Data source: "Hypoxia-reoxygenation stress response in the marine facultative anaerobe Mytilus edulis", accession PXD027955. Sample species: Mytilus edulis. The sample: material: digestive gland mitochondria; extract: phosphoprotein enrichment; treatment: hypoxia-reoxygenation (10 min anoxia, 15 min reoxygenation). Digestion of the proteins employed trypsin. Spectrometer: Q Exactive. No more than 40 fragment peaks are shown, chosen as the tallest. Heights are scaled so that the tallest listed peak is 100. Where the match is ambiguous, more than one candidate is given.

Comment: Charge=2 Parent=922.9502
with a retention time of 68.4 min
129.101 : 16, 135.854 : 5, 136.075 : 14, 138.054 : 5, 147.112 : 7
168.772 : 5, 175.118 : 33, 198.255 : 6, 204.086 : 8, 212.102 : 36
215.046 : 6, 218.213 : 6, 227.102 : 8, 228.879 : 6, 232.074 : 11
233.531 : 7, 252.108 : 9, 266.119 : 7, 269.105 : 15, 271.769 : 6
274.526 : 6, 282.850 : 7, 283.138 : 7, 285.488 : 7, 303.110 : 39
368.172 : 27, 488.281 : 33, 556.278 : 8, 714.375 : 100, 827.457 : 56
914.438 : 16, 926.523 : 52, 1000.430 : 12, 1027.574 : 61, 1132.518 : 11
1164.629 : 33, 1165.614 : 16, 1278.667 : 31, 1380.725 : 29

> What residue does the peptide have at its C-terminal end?
R, that is, arginine.

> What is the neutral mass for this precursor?
It comes to 1843.886 Da, via (m/z − 1.00728) × 2.

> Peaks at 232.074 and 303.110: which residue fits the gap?
With a residue mass of 71.037, alanine (A) matches the gap of 71.036.

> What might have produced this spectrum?
* AC[Carbamidomethyl]AYTNHTVLPEALER: 99%

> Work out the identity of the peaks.
| m/z | ion |
|---|---|
| 175.118 | y1+ |
| 488.281 | y4+ |
| 714.375 | y6+ |
| 827.457 | y7+ |
| 926.523 | y8+ |
| 1027.574 | y9+ |
| 1164.629 | y10+ |
| 1278.667 | y11+ |
| 232.074 | b2+ |
| 303.110 | b3+ |
| 1000.430 | b9-H2O+ |
| 914.438 | p-NH3++ |
| 227.102 | PE internal |
| 252.108 | NH internal |
| 136.075 | imm(Y) |

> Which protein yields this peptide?
Alpha-1,4 glucan phosphorylase (MEDL_3812, A0A8S3PZL0), residues 362 to 377.

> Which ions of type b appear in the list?
b2 and b3.